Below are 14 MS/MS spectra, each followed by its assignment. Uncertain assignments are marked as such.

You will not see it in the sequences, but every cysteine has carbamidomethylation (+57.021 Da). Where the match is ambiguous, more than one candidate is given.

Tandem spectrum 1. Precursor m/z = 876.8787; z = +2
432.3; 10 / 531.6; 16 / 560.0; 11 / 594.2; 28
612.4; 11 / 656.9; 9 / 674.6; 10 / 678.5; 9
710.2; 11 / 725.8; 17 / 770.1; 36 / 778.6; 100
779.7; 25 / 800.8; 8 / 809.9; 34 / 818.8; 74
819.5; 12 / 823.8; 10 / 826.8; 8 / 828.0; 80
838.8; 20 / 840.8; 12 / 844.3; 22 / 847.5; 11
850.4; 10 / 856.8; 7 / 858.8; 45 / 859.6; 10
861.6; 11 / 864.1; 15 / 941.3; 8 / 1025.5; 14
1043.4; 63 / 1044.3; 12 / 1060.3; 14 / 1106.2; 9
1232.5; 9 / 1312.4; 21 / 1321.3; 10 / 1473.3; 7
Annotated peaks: 432.3 is y4 | 678.5 is y6 +FV | 1043.4 is y9 +S[Phospho]PT | 1312.4 is y12 +PTA | 656.9 is y12(2+) | 710.2 is b7 | 1321.3 is b12 | 778.6 is y15-H3PO4(2+) | 612.4 is b7-H3PO4 | 828.0 is precursor-H3PO4(2+) | 1044.3 is y9 13C
Proposed peptide: VS[Phospho]SSPTAS[Phospho]PTFVSTPK
Chance of being right: 25%
Also possible: VSSS[Phospho]PTAS[Phospho]PTFVSTPK 25%; VS[Phospho]SSPTASPT[Phospho]FVSTPK 10%; VSSS[Phospho]PTASPT[Phospho]FVSTPK 10%

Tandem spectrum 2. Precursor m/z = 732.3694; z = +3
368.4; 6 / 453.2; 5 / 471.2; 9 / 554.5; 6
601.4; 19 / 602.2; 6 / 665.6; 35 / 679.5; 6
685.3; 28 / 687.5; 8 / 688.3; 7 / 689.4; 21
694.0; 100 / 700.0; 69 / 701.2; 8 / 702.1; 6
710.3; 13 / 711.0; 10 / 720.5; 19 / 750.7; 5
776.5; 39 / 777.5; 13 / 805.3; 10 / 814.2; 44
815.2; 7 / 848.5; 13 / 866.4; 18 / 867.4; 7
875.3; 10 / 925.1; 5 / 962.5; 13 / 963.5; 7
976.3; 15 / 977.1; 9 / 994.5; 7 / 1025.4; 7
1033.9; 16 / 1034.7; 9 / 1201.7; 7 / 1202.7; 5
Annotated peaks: 689.4 is y7 | 776.5 is y8 +S | 962.5 is y10 +SV | 1201.7 is y13 +PAA | 601.4 is y13(2+) | 665.6 is y14(2+) +K | 814.2 is y17(2+) +PTV | 1033.9 is y21(2+) | 866.4 is b8 | 994.5 is b9 +K | 710.3 is b14(2+) | 925.1 is b19(2+) | 848.5 is b8-H2O | 471.2 is b5-H3PO4 or y15-H2O(3+) | 976.3 is b21-H3PO4(2+) or y20(2+) | 700.0 is precursor-H3PO4(3+) | 777.5 is y8 13C | 867.4 is b8 13C | 963.5 is y10 13C | 1202.7 is y13 13C
Proposed peptide: KDGTS[Phospho]PTVKPAASVSGGVETVK
Chance of being right: 95%
Modified residues: phosphorylation on S5 | Theoretical neutral mass: 2194.0882 Da | Mass error: -0.9 ppm

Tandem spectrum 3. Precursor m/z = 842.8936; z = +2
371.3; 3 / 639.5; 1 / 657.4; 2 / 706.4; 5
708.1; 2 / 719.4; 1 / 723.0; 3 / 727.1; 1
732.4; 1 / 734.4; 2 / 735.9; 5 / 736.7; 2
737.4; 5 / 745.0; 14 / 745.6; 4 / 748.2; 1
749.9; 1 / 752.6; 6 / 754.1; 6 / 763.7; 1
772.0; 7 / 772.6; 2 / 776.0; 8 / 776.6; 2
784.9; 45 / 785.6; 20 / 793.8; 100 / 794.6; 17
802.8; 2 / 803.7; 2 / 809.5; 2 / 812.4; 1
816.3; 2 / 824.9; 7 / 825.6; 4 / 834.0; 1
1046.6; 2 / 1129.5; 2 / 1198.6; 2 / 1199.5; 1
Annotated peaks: 737.4 is y7-H3PO4 | 752.6 is b8-H3PO4 | 793.8 is precursor-H3PO4(2+)
Proposed peptide: ATTPVGRS[Phospho]PVTS[Phospho]PVR
Chance of being right: 60%
Also possible: ATTPVGRS[Phospho]PVT[Phospho]SPVR 20%; ATT[Phospho]PVGRSPVTS[Phospho]PVR 5%

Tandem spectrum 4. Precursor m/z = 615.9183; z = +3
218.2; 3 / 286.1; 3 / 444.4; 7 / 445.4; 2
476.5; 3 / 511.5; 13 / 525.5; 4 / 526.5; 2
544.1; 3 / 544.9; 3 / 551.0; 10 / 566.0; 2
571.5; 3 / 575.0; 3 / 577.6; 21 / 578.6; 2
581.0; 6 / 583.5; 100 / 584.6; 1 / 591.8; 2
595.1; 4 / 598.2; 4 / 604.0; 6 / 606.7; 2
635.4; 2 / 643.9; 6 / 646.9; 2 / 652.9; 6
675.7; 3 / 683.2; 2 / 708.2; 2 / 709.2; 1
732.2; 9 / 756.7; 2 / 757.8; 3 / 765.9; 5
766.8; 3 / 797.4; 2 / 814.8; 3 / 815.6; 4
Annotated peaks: 218.2 is y2 +AK | 444.4 is y4 +PE | 797.4 is y7 +VSS[Phospho] | 732.2 is y13(2+) | 815.6 is y14(2+) +S[Phospho] | 575.0 is b10(2+) | 814.8 is b14(2+) | 511.5 is y14-H3PO4(3+) | 286.1 is b3-H3PO4 | 476.5 is b9-H3PO4(2+) | 652.9 is b12-H3PO4(2+) | 765.9 is b14-H3PO4(2+) | 583.5 is precursor-H3PO4(3+) | 445.4 is y4 13C
Proposed peptide: SES[Phospho]LGHRSDVSS[Phospho]PEAK
Chance of being right: 50%
Also possible: S[Phospho]ESLGHRSDVSS[Phospho]PEAK 35%; SES[Phospho]LGHRSDVS[Phospho]SPEAK 5%

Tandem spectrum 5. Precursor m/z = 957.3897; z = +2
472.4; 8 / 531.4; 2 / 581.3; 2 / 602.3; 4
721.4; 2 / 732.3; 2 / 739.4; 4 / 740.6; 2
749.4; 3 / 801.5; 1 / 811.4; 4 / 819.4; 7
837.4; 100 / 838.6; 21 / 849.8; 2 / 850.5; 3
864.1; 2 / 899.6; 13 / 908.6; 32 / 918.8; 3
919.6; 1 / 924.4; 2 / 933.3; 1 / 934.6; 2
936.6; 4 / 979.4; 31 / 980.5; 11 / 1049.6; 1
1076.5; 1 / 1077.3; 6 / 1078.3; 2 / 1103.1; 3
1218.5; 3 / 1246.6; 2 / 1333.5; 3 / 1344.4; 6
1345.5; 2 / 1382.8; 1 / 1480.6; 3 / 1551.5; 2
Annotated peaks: 472.4 is y4 | 837.4 is y7 +PST[Phospho] | 936.6 is y8 +V | 1218.5 is y10 +DS[Phospho] | 1333.5 is y11 +D | 1480.6 is y12 +F | 811.4 is b7 | 1077.3 is b9 +S[Phospho]V | 739.4 is y7-H3PO4 | 819.4 is y7-H2O | 979.4 is b9-H3PO4 | 1076.5 is b10-H3PO4 | 1344.4 is b12-H3PO4 | 908.6 is precursor-H3PO4(2+) | 740.6 is y7-H3PO4 13C | 980.5 is b9-H3PO4 13C | 1078.3 is b9 13C | 1345.5 is b12-H3PO4 13C
Proposed peptide: SQFAFDDS[Phospho]VPST[Phospho]PLSR
Chance of being right: 55%
Also possible: SQFAFDDS[Phospho]VPS[Phospho]TPLSR 40%

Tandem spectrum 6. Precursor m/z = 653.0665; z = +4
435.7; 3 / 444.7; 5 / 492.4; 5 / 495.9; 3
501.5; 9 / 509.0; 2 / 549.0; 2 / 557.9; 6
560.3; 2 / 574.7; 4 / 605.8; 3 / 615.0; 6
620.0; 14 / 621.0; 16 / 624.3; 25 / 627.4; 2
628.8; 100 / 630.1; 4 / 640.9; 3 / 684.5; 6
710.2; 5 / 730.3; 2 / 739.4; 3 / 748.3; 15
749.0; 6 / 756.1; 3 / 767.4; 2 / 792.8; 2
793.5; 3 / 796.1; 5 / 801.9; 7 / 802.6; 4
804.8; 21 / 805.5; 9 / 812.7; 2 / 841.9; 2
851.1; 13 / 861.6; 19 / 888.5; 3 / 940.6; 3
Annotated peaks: 804.8 is y14(2+) | 861.6 is y15(2+) +L | 940.6 is y17(2+) +SA | 730.3 is b6 | 888.5 is b8 +SA | 501.5 is b9(2+) +L | 756.1 is y14-H3PO4(2+) | 748.3 is y13(2+) or b14-H3PO4(2+) | 628.8 is precursor-H3PO4(4+)
Proposed peptide: TRETLESALLKSPS[Phospho]PDNNNVSEK
Chance of being right: 40%
Also possible: TRETLESALLKSPSPDNNNVS[Phospho]EK 30%; TRETLESALLKS[Phospho]PSPDNNNVSEK 20%

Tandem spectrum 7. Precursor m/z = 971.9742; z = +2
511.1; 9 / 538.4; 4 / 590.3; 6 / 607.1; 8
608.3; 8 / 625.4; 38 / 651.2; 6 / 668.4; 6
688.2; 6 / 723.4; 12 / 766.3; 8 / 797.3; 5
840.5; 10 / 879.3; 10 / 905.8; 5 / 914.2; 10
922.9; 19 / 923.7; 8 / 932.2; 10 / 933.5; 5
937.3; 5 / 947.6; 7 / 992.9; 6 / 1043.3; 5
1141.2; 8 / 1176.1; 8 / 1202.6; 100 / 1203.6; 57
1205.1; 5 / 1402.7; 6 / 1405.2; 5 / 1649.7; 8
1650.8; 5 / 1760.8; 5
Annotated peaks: 538.4 is y4 | 651.2 is y5 +I | 766.3 is y6 +D | 879.3 is y7 +L | 1202.6 is y10 +PLI | 1649.7 is b15 | 723.4 is b7-H2O | 922.9 is precursor-H3PO4(2+) | 1203.6 is y10 13C | 1650.8 is b15 13C
Proposed peptide: S[Phospho]SSVNSVPLILDIEDFK
Chance of being right: 45%
Also possible: SSS[Phospho]VNSVPLILDIEDFK 15%; SS[Phospho]SVNSVPLILDIEDFK 15%; SSSVNS[Phospho]VPLILDIEDFK 15%

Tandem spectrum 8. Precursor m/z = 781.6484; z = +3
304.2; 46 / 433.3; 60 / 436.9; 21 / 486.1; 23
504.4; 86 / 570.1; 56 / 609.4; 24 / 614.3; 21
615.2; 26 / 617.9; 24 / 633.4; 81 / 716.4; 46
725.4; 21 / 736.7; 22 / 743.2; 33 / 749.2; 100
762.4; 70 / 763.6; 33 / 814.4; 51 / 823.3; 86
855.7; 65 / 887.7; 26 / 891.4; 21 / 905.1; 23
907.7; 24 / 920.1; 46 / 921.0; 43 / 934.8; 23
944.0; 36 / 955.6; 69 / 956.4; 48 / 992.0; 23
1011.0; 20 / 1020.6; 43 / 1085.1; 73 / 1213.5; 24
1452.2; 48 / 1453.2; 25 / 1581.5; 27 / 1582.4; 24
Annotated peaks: 304.2 is y2 +ER | 433.3 is y3 +E | 504.4 is y4 +A | 633.4 is y5 +E | 762.4 is y6 +E | 891.4 is y7 +E | 823.3 is y13(2+) | 887.7 is y14(2+) +Q | 944.0 is y15(2+) +L | 1581.5 is b13 | 855.7 is b14(2+) +E | 1085.1 is b18(2+) | 615.2 is y5-H2O | 934.8 is y15-H2O(2+) | 617.9 is b10-H2O(2+) | 1020.6 is y8 or b17(2+) | 749.2 is precursor-H3PO4(3+) | 763.6 is y6 13C | 1582.4 is b13 13C
Proposed peptide: [Acetyl]-SLTLLQGYS[Phospho]S[Phospho]AEEEEAEER
Chance of being right: 45%
Also possible: [Acetyl]-SLTLLQGY[Phospho]S[Phospho]SAEEEEAEER 20%; [Acetyl]-SLTLLQGY[Phospho]SS[Phospho]AEEEEAEER 20%; [Acetyl]-S[Phospho]LTLLQGYS[Phospho]SAEEEEAEER 5%

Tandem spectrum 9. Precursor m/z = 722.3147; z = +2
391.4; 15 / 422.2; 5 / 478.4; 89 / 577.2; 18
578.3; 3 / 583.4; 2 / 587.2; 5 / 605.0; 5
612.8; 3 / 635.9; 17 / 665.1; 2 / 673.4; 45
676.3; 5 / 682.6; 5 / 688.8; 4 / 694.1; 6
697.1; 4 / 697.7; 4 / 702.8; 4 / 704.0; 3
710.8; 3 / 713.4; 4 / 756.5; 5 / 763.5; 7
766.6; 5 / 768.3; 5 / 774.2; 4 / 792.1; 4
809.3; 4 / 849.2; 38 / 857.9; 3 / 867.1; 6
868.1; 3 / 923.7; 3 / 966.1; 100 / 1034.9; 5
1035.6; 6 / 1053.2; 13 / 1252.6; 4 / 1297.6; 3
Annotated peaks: 391.4 is y3 +PFK | 478.4 is y4 +S | 577.2 is y5 +V | 676.3 is y6 +V | 763.5 is y7 +S | 635.9 is y11(2+) | 768.3 is b6 | 867.1 is b7 +V | 966.1 is b8 +V | 1053.2 is b9 +S | 1297.6 is b11 +PF | 1252.6 is y11-H2O | 849.2 is b7-H2O | 673.4 is precursor-H3PO4(2+) | 713.4 is precursor-H2O(2+)
Proposed peptide: [Acetyl]-MDS[Phospho]PQSVVSPFK
Chance of being right: 98%
Modified residues: acetylation on the N-terminus and phosphorylation on S3 | Theoretical neutral mass: 1442.6153 Da | Mass error: -0.3 ppm

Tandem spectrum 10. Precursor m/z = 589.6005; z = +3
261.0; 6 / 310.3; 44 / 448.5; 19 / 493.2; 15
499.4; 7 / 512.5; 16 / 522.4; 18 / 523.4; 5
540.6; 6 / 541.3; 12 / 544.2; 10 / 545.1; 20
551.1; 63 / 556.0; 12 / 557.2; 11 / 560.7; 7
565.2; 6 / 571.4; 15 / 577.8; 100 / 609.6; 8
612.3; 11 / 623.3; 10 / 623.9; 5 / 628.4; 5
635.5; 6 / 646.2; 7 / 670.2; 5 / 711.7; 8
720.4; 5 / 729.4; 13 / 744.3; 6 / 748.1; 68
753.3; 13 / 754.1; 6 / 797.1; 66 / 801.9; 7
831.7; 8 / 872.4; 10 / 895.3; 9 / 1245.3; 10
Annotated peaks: 310.3 is y2 +YK | 522.4 is y4 +PD | 635.5 is y5 +I | 895.3 is y7 +PY | 448.5 is y7(2+) | 512.5 is y8(2+) +K | 556.0 is y9(2+) +S | 612.3 is y10(2+) +L | 670.2 is y11(2+) +D | 753.3 is y12(2+) +S[Phospho] | 797.1 is y13(2+) +S | 560.7 is y14(3+) +S | 544.2 is b5 | 744.3 is b7 +LS | 872.4 is b8 +K | 729.4 is b13(2+) | 748.1 is y13-H3PO4(2+) | 646.2 is b7-H3PO4 | 720.4 is b13-H2O(2+) | 801.9 is b14-H2O(2+) | 623.3 is b11(2+) or b12-H3PO4(2+) | 523.4 is y4 13C
Proposed peptide: SSSS[Phospho]DLSKPYIPDYK
Chance of being right: 90%
Also possible: SSS[Phospho]SDLSKPYIPDYK 10%
Modified residues: phosphorylation on S4 | Theoretical neutral mass: 1765.7812 Da | Mass error: -0.8 ppm

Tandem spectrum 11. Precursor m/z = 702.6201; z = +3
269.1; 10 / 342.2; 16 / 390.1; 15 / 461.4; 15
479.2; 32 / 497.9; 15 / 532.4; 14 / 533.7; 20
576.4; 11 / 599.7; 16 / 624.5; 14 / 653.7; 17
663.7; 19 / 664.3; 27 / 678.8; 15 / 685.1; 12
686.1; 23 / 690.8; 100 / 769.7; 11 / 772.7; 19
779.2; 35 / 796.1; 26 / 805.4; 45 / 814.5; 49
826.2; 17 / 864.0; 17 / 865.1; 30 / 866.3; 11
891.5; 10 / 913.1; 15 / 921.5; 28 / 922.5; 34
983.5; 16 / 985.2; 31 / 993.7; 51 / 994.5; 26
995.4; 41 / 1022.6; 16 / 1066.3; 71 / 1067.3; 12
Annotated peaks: 479.2 is y4 | 995.4 is b9 | 1066.3 is b10 +A | 533.7 is b10(2+) | 599.7 is b11(2+) +M | 663.7 is b12(2+) +E | 779.2 is b14(2+) +ET | 814.5 is b15(2+) +A | 865.1 is b16(2+) +T | 993.7 is b18(2+) +EE | 805.4 is b15-H2O(2+) | 985.2 is b18-H2O(2+) | 1067.3 is b10 13C
Proposed peptide: NIETS[Phospho]EVAAAMEETATEET
Chance of being right: 45%
Also possible: NIET[Phospho]SEVAAAMEETATEET 15%

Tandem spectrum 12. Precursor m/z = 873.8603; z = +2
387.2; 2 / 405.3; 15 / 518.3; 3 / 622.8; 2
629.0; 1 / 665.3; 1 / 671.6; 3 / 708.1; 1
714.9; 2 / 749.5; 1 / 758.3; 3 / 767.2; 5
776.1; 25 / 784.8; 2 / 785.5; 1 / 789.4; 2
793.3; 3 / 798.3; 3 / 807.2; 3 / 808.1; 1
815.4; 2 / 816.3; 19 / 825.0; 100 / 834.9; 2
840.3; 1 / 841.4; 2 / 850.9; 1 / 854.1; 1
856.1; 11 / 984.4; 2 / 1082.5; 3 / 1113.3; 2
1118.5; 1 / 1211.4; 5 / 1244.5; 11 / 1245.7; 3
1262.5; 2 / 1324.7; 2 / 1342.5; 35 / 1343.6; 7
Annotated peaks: 405.3 is y4 | 518.3 is y5 +L | 665.3 is y6 +F | 793.3 is y7 +K | 1082.5 is b9 | 1342.5 is b11 +FL | 387.2 is y4-H2O | 856.1 is b8-H3PO4 | 984.4 is b9-H3PO4 | 1211.4 is b10-H2O | 1244.5 is b11-H3PO4 | 1324.7 is b11-H2O | 758.3 is b14-H3PO4(2+) | 825.0 is precursor-H3PO4(2+) | 1343.6 is b11 13C
Proposed peptide: S[Phospho]FGTRS[Phospho]GTKFLPSSD
Chance of being right: 60%
Also possible: SFGT[Phospho]RS[Phospho]GTKFLPSSD 20%; S[Phospho]FGTRSGT[Phospho]KFLPSSD 10%

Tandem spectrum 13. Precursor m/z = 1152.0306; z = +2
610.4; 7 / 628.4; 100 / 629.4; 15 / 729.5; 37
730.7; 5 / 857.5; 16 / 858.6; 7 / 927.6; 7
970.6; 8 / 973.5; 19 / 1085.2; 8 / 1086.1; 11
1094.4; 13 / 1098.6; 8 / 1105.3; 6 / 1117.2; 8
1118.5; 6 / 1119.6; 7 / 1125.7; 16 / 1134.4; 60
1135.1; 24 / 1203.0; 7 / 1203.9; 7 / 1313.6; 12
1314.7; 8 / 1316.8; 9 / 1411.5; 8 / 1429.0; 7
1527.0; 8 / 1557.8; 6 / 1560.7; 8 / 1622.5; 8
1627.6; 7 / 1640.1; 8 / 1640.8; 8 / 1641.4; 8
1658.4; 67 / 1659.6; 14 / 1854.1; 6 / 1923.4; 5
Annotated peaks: 628.4 is y6 | 729.5 is y7 +T | 857.5 is y8 +Q | 970.6 is y9 +L | 1313.6 is y12 +DDL | 1527.0 is y14 +NV | 1854.1 is y17 +PET | 927.6 is y17(2+) | 1105.3 is b10 | 610.4 is y6-H2O | 973.5 is b9-NH3 | 1316.8 is b12-NH3 | 1557.8 is b14-NH3 | 629.4 is y6 13C | 730.7 is y7 13C | 858.6 is y8 13C | 1314.7 is y12 13C
Proposed peptide: QPGS[Phospho]PETNVDDLLQTPPATSR
Chance of being right: 90%
Modified residues: phosphorylation on S4 | Theoretical neutral mass: 2302.0478 Da | Mass error: -0.5 ppm

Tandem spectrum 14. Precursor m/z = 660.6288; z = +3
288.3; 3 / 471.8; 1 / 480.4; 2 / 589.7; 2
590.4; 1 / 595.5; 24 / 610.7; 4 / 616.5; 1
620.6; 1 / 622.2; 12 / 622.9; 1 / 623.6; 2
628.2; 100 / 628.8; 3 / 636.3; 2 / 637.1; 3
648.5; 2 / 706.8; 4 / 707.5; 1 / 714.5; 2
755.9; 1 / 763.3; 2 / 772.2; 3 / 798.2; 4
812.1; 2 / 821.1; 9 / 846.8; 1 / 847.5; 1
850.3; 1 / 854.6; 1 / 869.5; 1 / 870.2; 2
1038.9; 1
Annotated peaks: 288.3 is y2 +LR | 480.4 is y8-H3PO4(2+) | 623.6 is y11-H3PO4(2+) | 706.8 is y12-H3PO4(2+) | 821.1 is y14-H3PO4(2+) | 798.2 is b14-H3PO4(2+) | 628.2 is precursor-H3PO4(3+)
Proposed peptide: LKDLS[Phospho]ASQDS[Phospho]TKEELR
Chance of being right: 50%
Also possible: LKDLS[Phospho]ASQDST[Phospho]KEELR 20%; LKDLSAS[Phospho]QDS[Phospho]TKEELR 15%; LKDLSAS[Phospho]QDST[Phospho]KEELR 5%

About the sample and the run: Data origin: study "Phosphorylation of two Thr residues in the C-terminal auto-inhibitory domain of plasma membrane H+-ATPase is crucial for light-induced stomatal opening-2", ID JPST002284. Sample: Arabidopsis thaliana. Proteins were digested with trypsin. Spectra from LTQ Orbitrap. The fragment scans are low resolution (about ±0.5 m/z).